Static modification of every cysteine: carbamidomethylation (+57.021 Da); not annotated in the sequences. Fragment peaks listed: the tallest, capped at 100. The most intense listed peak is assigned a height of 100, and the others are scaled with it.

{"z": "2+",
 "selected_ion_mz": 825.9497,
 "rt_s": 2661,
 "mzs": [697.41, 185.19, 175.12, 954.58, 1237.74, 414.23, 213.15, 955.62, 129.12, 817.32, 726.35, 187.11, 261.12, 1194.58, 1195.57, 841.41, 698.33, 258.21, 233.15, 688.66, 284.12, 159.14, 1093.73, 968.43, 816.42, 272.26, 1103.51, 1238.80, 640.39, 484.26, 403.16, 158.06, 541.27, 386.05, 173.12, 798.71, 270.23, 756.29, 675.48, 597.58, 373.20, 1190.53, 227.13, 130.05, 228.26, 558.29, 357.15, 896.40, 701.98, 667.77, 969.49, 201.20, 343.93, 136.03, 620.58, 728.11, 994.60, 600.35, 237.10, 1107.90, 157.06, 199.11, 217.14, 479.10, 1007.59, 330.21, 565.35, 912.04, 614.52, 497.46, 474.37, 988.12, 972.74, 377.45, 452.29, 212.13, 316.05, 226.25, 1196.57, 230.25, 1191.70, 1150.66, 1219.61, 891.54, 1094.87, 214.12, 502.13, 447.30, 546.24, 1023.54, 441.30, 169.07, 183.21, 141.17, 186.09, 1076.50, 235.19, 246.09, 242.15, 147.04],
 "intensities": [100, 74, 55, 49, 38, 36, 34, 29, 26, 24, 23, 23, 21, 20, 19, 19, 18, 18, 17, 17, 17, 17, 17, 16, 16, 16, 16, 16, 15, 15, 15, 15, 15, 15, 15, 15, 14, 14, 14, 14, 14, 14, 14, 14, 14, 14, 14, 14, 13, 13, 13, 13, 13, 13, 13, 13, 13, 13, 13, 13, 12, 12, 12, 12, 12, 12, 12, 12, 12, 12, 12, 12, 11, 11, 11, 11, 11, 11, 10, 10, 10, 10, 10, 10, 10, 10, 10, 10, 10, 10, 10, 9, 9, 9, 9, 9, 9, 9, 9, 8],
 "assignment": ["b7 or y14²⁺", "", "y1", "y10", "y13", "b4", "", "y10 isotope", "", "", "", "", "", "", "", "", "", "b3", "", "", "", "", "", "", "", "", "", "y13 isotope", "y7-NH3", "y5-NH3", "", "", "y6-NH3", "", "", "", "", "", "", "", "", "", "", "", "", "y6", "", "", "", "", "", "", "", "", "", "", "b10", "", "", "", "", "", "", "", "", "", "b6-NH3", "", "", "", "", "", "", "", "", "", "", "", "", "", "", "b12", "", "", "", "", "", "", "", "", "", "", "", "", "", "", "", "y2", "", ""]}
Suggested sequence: AADRPADLALVGPASAR
Reliability: 99%
Modified residues: none
Elemental formula: C70H119N23O23
Calculated mass: 1649.8849 Da
Mass error: -0.0 ppm
Intensity explained: 27%
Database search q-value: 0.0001
Protein's organism: Mycolicibacterium smegmatis
Observed mass: 1649.885 Da
Residues the ladder does not order: A1-D3, P5-D7, L8-L10, P13-S15

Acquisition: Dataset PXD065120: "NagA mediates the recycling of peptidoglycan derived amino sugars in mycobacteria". The biological material was derived from Mycolicibacterium smegmatis. Proteins were cut into peptides with trypsin. Instrument for these spectra: Orbitrap Fusion. Fragment m/z values are accurate only to about 0.5.